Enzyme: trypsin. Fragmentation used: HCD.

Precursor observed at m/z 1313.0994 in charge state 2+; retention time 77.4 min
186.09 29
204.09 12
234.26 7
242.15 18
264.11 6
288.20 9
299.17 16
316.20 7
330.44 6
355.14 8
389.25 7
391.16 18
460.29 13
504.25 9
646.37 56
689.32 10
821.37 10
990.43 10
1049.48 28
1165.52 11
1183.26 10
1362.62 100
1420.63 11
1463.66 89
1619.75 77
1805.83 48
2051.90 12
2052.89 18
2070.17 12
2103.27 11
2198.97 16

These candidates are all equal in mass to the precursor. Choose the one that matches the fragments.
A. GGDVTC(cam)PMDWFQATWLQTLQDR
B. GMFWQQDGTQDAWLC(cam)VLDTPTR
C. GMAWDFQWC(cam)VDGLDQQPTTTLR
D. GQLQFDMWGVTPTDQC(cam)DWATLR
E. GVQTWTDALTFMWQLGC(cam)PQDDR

Select D (GQLQFDMWGVTPTDQC(cam)DWATLR).

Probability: 99%
Interpreted peaks: 186.09 = b2; 242.15 = QL internal; 288.20 = y2; 299.17 = b3; 389.25 = y3; 391.16 = QFD internal; 460.29 = y4; 504.25 = LQFD internal; 646.37 = y5; 689.32 = b6; 1049.48 = y8; 1362.62 = y11; 1463.66 = y12; 1619.75 = y14; 1805.83 = y15; 2051.90 = y17; 2052.89 = y17+i; 2198.97 = y18